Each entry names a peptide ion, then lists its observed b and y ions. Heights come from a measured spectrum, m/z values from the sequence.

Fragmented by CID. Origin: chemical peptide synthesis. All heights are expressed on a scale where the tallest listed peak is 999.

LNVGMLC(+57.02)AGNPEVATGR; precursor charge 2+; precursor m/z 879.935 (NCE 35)
* 333.188,139 = y3
* 384.224,10 = b4
* 404.225,290 = y4
* 422.220,12 = y8^2
* 486.249,4 = y10^2
* 503.294,114 = y5
* 515.265,81 = b5
* 566.264,50 = y11^2
* 622.806,40 = y12^2
* 628.349,119 = b6
* 632.336,25 = y6
* 716.837,102 = y14^2
* 729.389,999 = y7
* 766.371,364 = y15^2
* 788.379,120 = b7
* 823.393,66 = y16^2
* 843.432,339 = y8
* 859.416,181 = b8
* 900.453,709 = y9
* 916.438,43 = b9
* 971.490,415 = y10
* 1030.481,228 = b10
* 1127.534,3 = b11
* 1131.521,621 = y11
* 1244.605,232 = y12
* 1256.576,69 = b12
* 1355.645,175 = b13
* 1375.646,54 = y13
* 1426.682,71 = b14
* 1432.667,87 = y14
* 1527.729,86 = b15
* 1531.736,14 = y15
* 1584.751,25 = b16

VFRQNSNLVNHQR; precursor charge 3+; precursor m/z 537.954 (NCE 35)
* 175.119,52 = y1
* 202.126,16 = b3^2
* 220.622,30 = y3^2
* 247.144,13 = b2
* 266.156,11 = b4^2
* 277.643,100 = y4^2
* 303.178,107 = y2
* 323.177,14 = b5^2
* 327.178,117 = y5^2
* 366.693,34 = b6^2
* 383.720,113 = y6^2
* 403.245,48 = b3
* 423.714,246 = b7^2
* 440.236,288 = y3
* 480.257,331 = b8^2
* 484.257,79 = y8^2
* 529.791,136 = b9^2
* 531.304,170 = b4
* 541.279,3 = y9^2
* 554.279,999 = y4
* 586.812,27 = b10^2
* 605.308,42 = y10^2
* 645.347,84 = b5
* 653.348,639 = y5
* 655.342,136 = b11^2
* 683.358,103 = y11^2
* 719.371,112 = b12^2
* 732.379,76 = b6
* 756.893,105 = y12^2
* 766.432,123 = y6
* 846.422,220 = b7
* 880.475,39 = y7
* 959.506,187 = b8
* 967.507,8 = y8
* 1058.574,51 = b9
* 1172.617,27 = b10
* 1309.676,2 = b11

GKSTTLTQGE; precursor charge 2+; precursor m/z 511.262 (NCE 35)
* 148.060,46 = y1
* 186.124,83 = b2
* 205.082,289 = y2
* 238.129,5 = b5^2
* 273.156,36 = b3
* 294.671,10 = b6^2
* 333.140,207 = y3
* 345.195,22 = b7^2
* 374.203,353 = b4
* 409.224,48 = b8^2
* 434.188,932 = y4
* 437.735,143 = b9^2
* 475.251,317 = b5
* 482.751,60 = y9^2
* 547.272,289 = y5
* 588.335,999 = b6
* 648.320,527 = y6
* 689.383,369 = b7
* 749.368,50 = y7
* 817.441,614 = b8
* 836.400,150 = y8
* 874.463,247 = b9

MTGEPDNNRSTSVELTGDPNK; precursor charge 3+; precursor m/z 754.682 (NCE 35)
* 233.095,29 = b2
* 261.156,10 = y2
* 290.117,15 = b3
* 316.156,11 = y6^2
* 358.208,98 = y3
* 419.159,119 = b4
* 437.219,10 = y8^2
* 473.235,37 = y4
* 508.217,10 = b9^2
* 516.212,19 = b5
* 530.257,102 = y5
* 530.269,102 = y10^2
* 602.257,16 = b11^2
* 624.309,20 = y12^2
* 631.239,90 = b6
* 631.305,90 = y6
* 645.773,16 = b12^2
* 695.307,34 = b13^2
* 702.360,22 = y13^2
* 744.389,78 = y7
* 745.282,261 = b7
* 759.381,8 = y14^2
* 759.828,8 = b14^2
* 816.370,79 = b15^2
* 816.403,79 = y15^2
* 859.325,14 = b8
* 866.894,88 = b16^2
* 873.431,73 = y8
* 895.405,9 = b17^2
* 922.443,999 = y17^2
* 952.918,121 = b18^2
* 972.500,11 = y9
* 986.964,29 = y18^2
* 1001.445,11 = b19^2
* 1015.426,468 = b9
* 1015.475,468 = y19^2
* 1058.466,17 = b20^2
* 1059.532,42 = y10
* 1065.999,176 = y20^2
* 1102.458,3 = b10
* 1160.579,13 = y11
* 1203.506,11 = b11
* 1290.538,5 = b12
* 1389.606,9 = b13
* 1518.649,4 = b14
* 1732.781,2 = b16

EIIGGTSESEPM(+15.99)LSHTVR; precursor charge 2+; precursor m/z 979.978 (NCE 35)
* 274.187,6 = y2
* 356.218,7 = b3
* 375.235,61 = y3
* 413.239,10 = b4
* 470.261,11 = b5
* 512.294,162 = y4
* 543.274,7 = y9^2
* 571.309,13 = b6
* 586.790,11 = y10^2
* 599.326,244 = y5
* 651.311,15 = y11^2
* 658.341,15 = b7
* 694.827,28 = y12^2
* 712.410,81 = y6
* 745.351,32 = y13^2
* 773.862,95 = y14^2
* 787.383,66 = b8
* 792.864,11 = b15^2
* 802.373,279 = y15^2
* 843.388,14 = b16^2
* 858.915,490 = y16^2
* 859.445,490 = y7
* 874.415,46 = b9
* 892.922,322 = b17^2
* 956.498,999 = y8
* 1003.458,134 = b10
* 1085.541,159 = y9
* 1100.511,10 = b11
* 1172.573,344 = y10
* 1247.546,9 = b12
* 1301.615,103 = y11
* 1360.630,50 = b13
* 1388.647,163 = y12
* 1447.662,41 = b14
* 1489.695,36 = y13
* 1546.717,34 = y14
* 1584.721,44 = b15
* 1603.738,82 = y15
* 1685.769,26 = b16
* 1716.822,9 = y16
* 1784.837,50 = b17

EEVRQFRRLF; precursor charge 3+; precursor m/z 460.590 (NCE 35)
* 166.086,251 = y1
* 259.092,75 = b2
* 279.170,138 = y2
* 296.190,204 = y4^2
* 321.664,16 = b5^2
* 369.724,604 = y5^2
* 395.198,32 = b6^2
* 433.753,999 = y6^2
* 473.249,170 = b7^2
* 511.804,75 = y7^2
* 514.262,103 = b4
* 551.299,498 = b8^2
* 561.338,220 = y8^2
* 591.373,153 = y4
* 642.321,49 = b5
* 738.441,10 = y5
* 789.389,21 = b6
* 945.490,11 = b7
* 1121.669,1 = y8

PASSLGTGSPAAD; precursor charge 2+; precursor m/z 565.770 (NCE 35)
* 169.097,22 = b2
* 205.082,154 = y2
* 256.129,43 = b3
* 276.119,18 = y3
* 343.161,60 = b4
* 373.172,999 = y4
* 456.245,401 = b5
* 460.204,203 = y5
* 513.267,190 = b6
* 517.225,641 = y6
* 614.314,499 = b7
* 618.273,168 = y7
* 671.336,161 = b8
* 675.294,529 = y8
* 758.368,842 = b9
* 788.378,108 = y9
* 855.421,20 = b10
* 875.411,53 = y10
* 926.458,493 = b11
* 962.443,7 = y11
* 997.495,229 = b12
* 1033.480,7 = y12

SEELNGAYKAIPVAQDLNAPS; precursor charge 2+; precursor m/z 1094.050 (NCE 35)
* 346.124,4 = b3
* 388.183,3 = y4
* 459.209,6 = b4
* 501.267,13 = y5
* 532.256,1 = b10^2
* 573.251,7 = b5
* 616.294,6 = y6
* 630.273,4 = b6
* 637.325,2 = b12^2
* 662.367,1 = y13^2
* 701.310,21 = b7
* 722.378,9 = b14^2
* 744.352,28 = y7
* 779.417,13 = y15^2
* 786.407,3 = b15^2
* 815.389,50 = y8
* 843.920,9 = b16^2
* 864.373,35 = b8
* 900.462,23 = b17^2
* 914.458,18 = y9
* 921.491,12 = y18^2
* 1011.511,999 = y10
* 1041.529,33 = b20^2
* 1050.534,17 = y20^2
* 1063.505,86 = b10
* 1124.595,42 = y11
* 1176.589,834 = b11
* 1195.632,15 = y12
* 1273.642,11 = b12
* 1323.727,39 = y13
* 1372.711,107 = b13
* 1443.748,51 = b14
* 1486.790,32 = y14
* 1557.827,11 = y15
* 1571.806,38 = b15
* 1614.849,30 = y16
* 1686.833,18 = b16
* 1728.891,3 = y17
* 1799.917,22 = b17
* 1841.976,1 = y18
* 1913.960,19 = b18
* 1971.018,1 = y19
* 1984.997,50 = b19